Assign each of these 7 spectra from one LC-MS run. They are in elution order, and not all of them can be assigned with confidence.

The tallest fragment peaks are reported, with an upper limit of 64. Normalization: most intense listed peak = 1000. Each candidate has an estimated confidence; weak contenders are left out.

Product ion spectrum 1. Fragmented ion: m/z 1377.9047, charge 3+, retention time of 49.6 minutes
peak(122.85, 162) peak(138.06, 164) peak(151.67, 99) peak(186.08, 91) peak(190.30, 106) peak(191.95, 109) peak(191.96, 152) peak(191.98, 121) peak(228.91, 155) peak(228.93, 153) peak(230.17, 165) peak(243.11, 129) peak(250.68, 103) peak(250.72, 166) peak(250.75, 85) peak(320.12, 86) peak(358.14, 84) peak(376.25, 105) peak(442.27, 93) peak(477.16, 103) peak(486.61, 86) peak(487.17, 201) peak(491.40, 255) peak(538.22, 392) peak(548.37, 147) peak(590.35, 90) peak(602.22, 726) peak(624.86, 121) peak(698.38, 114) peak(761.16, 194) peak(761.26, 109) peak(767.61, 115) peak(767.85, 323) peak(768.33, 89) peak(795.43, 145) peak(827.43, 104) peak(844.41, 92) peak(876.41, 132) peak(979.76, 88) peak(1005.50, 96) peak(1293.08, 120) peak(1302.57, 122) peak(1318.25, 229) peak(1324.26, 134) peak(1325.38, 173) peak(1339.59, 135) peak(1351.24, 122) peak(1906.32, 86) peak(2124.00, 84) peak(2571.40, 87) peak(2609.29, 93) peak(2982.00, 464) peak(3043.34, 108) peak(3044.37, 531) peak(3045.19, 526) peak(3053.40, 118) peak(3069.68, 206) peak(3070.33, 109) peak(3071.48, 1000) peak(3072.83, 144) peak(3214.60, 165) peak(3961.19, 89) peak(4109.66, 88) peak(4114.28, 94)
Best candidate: [TMTpro]-AQK[TMTpro]ENS[Phospho]M[Oxidation]EEPEEMDSQDAETTNTTEPM[Oxidation]DHS
Est. probability: 0.90
Next best: none close
Monoisotopic mass: 4130.7049 Da; Precursor mass error: -3.1 ppm; Explained intensity: 21%; Bond coverage: 6 of 29; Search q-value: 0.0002
Annotated peaks: [(243.11, "y2"), (358.14, "y3"), (376.25, "b1"), (487.17, "y4-H2O"), (538.22, "y5-CH4SO"), (590.35, "b5²⁺"), (602.22, "y5"), (624.86, "b6-H3PO4²⁺"), (698.38, "b7-H3PO4²⁺"), (827.43, "b9-H3PO4²⁺"), (876.41, "b9²⁺"), (1293.08, "b17-H3PO4²⁺")]

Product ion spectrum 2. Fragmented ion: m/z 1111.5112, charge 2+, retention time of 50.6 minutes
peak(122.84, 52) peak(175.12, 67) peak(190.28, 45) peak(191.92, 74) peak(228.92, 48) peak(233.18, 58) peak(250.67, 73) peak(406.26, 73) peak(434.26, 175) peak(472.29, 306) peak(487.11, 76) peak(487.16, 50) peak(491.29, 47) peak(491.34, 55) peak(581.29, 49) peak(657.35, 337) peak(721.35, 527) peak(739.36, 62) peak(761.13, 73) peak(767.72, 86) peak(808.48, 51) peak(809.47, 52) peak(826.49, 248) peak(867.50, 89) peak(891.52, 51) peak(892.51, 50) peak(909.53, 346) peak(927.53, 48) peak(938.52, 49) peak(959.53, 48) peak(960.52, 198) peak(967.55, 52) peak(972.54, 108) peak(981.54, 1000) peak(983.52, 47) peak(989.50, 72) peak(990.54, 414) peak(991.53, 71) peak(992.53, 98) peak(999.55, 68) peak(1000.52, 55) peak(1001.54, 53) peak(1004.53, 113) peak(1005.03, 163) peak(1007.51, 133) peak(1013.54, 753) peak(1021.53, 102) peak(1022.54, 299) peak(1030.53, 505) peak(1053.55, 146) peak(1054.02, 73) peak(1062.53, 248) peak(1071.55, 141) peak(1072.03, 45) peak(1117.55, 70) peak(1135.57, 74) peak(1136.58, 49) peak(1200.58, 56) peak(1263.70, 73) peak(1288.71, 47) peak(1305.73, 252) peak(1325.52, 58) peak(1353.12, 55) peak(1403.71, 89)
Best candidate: [TMTpro]-EM[Oxidation]GT[Phospho]PLADT[Phospho]PTRPVTR
Est. probability: 0.90
Next best: none close
Monoisotopic mass: 2221.0176 Da; Precursor mass error: -4.4 ppm; Explained intensity: 30%; Bond coverage: 7 of 15; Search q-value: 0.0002
Annotated peaks: [(175.12, "y1"), (406.26, "a1"), (434.26, "b1"), (472.29, "y4"), (581.29, "b2"), (721.35, "b4-H3PO4"), (808.48, "y7-H2O"), (809.47, "y7-NH3"), (826.49, "y7"), (909.53, "y8-H3PO4"), (989.50, "y8-H2O"), (1007.51, "y8"), (1062.53, "prec-H3PO4²⁺"), (1117.55, "b8-H3PO4"), (1305.73, "y12-H3PO4"), (1403.71, "y12")]

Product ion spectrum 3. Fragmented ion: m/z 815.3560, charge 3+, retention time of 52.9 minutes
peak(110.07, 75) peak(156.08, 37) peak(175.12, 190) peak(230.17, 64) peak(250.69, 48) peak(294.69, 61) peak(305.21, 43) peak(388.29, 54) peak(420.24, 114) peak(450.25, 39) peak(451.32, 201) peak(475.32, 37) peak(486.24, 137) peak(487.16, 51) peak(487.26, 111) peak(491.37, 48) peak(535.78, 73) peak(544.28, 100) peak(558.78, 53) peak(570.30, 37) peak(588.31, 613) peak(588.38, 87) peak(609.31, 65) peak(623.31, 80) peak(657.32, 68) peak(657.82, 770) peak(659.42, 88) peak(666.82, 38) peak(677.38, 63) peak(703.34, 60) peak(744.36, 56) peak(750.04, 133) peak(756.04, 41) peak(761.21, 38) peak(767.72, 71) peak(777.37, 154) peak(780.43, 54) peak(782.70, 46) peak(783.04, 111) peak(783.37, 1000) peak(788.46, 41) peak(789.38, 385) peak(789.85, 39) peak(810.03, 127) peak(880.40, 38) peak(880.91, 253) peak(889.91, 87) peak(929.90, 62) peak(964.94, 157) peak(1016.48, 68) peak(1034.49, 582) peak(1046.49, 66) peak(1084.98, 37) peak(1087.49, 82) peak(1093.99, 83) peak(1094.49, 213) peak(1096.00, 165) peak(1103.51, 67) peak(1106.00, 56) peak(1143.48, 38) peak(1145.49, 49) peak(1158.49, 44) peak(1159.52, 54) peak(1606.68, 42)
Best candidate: [TMTpro]-GLGS[Phospho]S[Phospho]TDDDSEQEAHK[TMTpro]
Est. probability: 0.30
Next best: [TMTpro]-GLGS[Phospho]STDDDS[Phospho]EQEAHK[TMTpro] (prob. 0.20); [TMTpro]-GLGS[Phospho]ST[Phospho]DDDSEQEAHK[TMTpro] (prob. 0.15); [TMTpro]-GLGSS[Phospho]TDDDS[Phospho]EQEAHK[TMTpro] (prob. 0.15)
Annotated peaks, assuming the first: [(110.07, "imm. H"), (294.69, "y2²⁺"), (305.21, "intact tag"), (450.25, "y5-NH3²⁺"), (451.32, "y1"), (475.32, "b2"), (588.38, "y2"), (659.42, "y3"), (782.70, "prec-H3PO4³⁺"), (783.04, "prec-H3PO4³⁺ 13C"), (788.46, "y4")]

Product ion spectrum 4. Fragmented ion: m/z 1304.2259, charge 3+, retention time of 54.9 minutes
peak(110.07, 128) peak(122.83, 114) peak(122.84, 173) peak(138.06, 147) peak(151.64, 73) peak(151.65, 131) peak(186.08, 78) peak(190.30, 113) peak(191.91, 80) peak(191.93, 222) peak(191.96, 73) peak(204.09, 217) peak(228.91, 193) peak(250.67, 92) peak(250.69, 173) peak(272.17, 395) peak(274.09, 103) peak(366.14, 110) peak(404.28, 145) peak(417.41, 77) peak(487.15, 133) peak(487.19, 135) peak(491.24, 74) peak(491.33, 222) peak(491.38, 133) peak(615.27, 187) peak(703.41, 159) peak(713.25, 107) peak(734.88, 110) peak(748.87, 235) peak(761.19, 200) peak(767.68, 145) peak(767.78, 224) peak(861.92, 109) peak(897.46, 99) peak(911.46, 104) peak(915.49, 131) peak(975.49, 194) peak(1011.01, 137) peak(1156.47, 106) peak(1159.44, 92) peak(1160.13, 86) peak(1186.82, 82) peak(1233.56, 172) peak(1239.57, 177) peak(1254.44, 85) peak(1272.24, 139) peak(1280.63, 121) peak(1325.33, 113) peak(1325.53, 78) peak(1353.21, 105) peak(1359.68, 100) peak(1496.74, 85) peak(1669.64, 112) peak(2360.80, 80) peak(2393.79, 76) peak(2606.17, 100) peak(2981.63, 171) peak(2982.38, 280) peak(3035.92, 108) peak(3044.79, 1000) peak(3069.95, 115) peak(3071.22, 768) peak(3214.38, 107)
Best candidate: [TMTpro]-VGQNPDTASQGHPEVQAPSQTGS[Phospho]PEAENGC[Carbamidomethyl]GS[Phospho]PR
Est. probability: 0.65
Next best: [TMTpro]-VGQNPDTASQGHPEVQAPS[Phospho]QTGSPEAENGC[Carbamidomethyl]GS[Phospho]PR (prob. 0.15); [TMTpro]-VGQNPDTASQGHPEVQAPSQT[Phospho]GSPEAENGC[Carbamidomethyl]GS[Phospho]PR (prob. 0.10)
Annotated peaks, assuming the first: [(110.07, "imm. H"), (272.17, "y2"), (404.28, "b1"), (615.27, "y6-H3PO4"), (703.41, "b4"), (713.25, "y6"), (748.87, "b12²⁺"), (861.92, "b14²⁺"), (911.46, "b15²⁺"), (915.49, "b6"), (975.49, "b16²⁺"), (1011.01, "b17²⁺"), (1159.44, "y21²⁺"), (1280.63, "b23-H3PO4²⁺"), (1359.68, "b11"), (1496.74, "b12")]

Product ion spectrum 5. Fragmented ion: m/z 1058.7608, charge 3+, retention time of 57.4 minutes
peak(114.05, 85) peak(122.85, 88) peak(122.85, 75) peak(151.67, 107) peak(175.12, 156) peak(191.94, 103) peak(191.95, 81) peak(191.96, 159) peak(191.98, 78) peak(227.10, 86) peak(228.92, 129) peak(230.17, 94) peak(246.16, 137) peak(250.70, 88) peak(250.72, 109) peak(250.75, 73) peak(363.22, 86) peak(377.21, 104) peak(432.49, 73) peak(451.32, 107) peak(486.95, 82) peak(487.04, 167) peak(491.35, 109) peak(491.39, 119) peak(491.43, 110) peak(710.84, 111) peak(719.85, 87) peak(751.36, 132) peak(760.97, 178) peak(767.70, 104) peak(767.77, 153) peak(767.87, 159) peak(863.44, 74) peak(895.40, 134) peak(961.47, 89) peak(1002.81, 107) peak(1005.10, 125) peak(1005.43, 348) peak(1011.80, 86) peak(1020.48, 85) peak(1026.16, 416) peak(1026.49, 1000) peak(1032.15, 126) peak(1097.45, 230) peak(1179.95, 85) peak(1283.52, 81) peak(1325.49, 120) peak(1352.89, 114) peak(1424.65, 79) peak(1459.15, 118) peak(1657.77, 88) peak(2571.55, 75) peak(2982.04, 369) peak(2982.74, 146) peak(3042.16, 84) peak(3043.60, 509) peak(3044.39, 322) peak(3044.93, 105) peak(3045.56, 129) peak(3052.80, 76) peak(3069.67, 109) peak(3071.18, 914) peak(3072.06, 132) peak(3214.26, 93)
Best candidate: [TMTpro]-RYEPY[Phospho]GM[Oxidation]YSDDDANSDASSVC[Carbamidomethyl]SER
Est. probability: 0.30
Next best: [TMTpro]-RYEPYGM[Oxidation]Y[Phospho]SDDDANSDASSVC[Carbamidomethyl]SER (prob. 0.20); [TMTpro]-RYEPYGM[Oxidation]YS[Phospho]DDDANSDASSVC[Carbamidomethyl]SER (prob. 0.10)
Annotated peaks, assuming the first: [(175.12, "y1"), (377.21, "b3²⁺"), (895.40, "y8"), (1097.45, "y10")]

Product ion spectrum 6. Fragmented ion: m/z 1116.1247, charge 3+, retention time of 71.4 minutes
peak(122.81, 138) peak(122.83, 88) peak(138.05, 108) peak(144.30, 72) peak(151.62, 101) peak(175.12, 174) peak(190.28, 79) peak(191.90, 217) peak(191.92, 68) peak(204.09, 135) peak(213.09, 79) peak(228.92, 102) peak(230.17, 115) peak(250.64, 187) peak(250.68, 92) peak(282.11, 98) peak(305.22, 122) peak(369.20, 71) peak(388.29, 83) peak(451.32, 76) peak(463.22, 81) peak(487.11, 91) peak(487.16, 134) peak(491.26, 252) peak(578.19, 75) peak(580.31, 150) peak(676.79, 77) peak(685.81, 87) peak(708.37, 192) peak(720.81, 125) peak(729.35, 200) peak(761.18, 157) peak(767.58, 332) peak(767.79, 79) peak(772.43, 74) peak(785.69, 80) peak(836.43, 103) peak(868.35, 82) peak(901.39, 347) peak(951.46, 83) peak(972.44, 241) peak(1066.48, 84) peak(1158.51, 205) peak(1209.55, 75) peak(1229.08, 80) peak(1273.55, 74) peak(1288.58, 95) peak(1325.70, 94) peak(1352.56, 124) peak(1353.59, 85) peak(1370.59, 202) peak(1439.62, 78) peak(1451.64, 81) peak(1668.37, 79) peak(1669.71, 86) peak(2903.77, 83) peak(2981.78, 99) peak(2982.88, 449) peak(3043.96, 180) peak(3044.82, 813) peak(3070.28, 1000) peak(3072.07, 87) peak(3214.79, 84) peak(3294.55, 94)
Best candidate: [TMTpro]-M[Oxidation]GAQQDDGNDVC[Carbamidomethyl]PTS[Phospho]PDWAGDMTQGHR
Est. probability: 0.98
Next best: none close
Monoisotopic mass: 3345.3447 Da; Precursor mass error: +2.3 ppm; Explained intensity: 34%; Bond coverage: 16 of 26
Annotated peaks: [(175.12, "y1"), (305.22, "intact tag"), (369.20, "y3"), (491.26, "b2-H2O"), (578.19, "PTS[Phospho]PD internal"), (580.31, "b3"), (676.79, "y12-H2O²⁺"), (685.81, "y12²⁺"), (708.37, "b4"), (729.35, "y6"), (772.43, "b5-CH4SO"), (836.43, "b5"), (868.35, "y15²⁺"), (901.39, "y8"), (951.46, "b6"), (972.44, "y9"), (1066.48, "b7"), (1158.51, "y10"), (1273.55, "y11"), (1288.58, "b10-CH4SO"), (1352.56, "b10"), (1370.59, "y12"), (1439.62, "y13-H3PO4"), (1451.64, "b11")]

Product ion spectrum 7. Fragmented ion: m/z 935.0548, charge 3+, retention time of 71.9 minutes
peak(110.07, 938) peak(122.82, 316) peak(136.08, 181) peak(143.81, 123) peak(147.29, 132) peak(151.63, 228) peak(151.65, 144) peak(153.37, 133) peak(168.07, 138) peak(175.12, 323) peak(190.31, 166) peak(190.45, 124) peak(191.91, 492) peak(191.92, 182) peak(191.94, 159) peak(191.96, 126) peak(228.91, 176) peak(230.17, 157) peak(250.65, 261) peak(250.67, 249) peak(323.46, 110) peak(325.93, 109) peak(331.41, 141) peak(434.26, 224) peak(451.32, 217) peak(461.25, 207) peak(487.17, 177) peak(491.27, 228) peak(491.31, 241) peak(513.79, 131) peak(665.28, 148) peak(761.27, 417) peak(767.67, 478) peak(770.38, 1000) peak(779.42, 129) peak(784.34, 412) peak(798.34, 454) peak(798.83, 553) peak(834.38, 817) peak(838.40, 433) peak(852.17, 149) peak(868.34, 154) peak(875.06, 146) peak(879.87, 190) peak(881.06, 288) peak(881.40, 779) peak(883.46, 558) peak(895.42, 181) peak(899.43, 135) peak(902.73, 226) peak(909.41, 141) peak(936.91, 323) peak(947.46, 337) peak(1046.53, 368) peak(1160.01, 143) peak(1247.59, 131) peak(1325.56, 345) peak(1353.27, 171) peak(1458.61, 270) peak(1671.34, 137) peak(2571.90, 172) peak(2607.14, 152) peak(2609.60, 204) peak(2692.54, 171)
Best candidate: [TMTpro]-EMGTDGYSDS[Phospho]EHYLPM[Oxidation]EGQTR
Est. probability: 0.50
Next best: [TMTpro]-EMGTDGYS[Phospho]DSEHYLPM[Oxidation]EGQTR (prob. 0.35)
Annotated peaks, assuming the first: [(110.07, "imm. H"), (136.08, "imm. Y"), (175.12, "y1"), (434.26, "b1"), (461.25, "y4"), (770.38, "y7-CH4SO"), (798.34, "b12-H3PO4²⁺"), (798.83, "b12-H3PO4²⁺ 13C"), (834.38, "y7"), (838.40, "b5"), (879.87, "b13-H3PO4²⁺"), (883.46, "y8-CH4SO"), (895.42, "b6"), (947.46, "y8"), (1046.53, "y9-CH4SO"), (1247.59, "y10"), (1458.61, "b11-H3PO4")]

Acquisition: Biological source: Mus musculus. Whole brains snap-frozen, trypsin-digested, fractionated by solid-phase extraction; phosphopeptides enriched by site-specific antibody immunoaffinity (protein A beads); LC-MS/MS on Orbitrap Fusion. Sample conditions: material: whole brain; time: postnatal day 21; extract: phosphopeptide immunoaffinity enrichment. Peptides were produced with trypsin as the protease. The peptide ions were fragmented by HCD; the mass spectrometer was Orbitrap Fusion.